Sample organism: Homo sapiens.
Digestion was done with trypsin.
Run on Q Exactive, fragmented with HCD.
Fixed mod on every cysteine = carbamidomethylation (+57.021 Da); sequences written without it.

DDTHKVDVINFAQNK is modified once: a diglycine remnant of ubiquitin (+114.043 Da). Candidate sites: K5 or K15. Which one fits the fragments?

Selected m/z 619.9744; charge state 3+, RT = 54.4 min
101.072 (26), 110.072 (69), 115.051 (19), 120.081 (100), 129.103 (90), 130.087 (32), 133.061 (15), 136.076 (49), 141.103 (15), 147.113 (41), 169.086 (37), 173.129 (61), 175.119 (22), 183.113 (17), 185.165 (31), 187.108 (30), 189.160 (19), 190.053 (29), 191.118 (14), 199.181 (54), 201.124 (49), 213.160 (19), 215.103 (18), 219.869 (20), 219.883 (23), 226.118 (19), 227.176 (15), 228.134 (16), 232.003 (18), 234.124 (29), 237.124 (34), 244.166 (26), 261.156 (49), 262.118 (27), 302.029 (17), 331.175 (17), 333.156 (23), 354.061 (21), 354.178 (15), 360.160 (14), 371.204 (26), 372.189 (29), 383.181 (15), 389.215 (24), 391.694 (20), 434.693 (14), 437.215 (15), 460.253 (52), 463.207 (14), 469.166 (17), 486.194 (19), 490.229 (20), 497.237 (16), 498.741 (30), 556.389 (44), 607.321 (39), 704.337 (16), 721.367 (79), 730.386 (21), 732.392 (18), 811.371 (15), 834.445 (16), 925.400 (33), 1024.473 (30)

y1 at 147.113, y4 at 460.253 and y5 at 607.321 can be matched with the modification on K5, but not with it on K15. The site is K5, that is, DDTHK(gg)VDVINFAQNK.

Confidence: 0.99
Ions assigned:
147.113 y1
261.156 y2
389.215 y3
460.253 y4
607.321 y5
721.367 y6
834.445 y7
469.166 b4
925.400 b7
463.207 b7++
1024.473 b8
129.103 y1-H2O
130.087 y1-NH3
371.204 y3-H2O
372.189 y3-NH3
704.337 y6-NH3
333.156 internal NFA
101.072 imm(Q)
110.072 imm(H)
120.081 imm(F)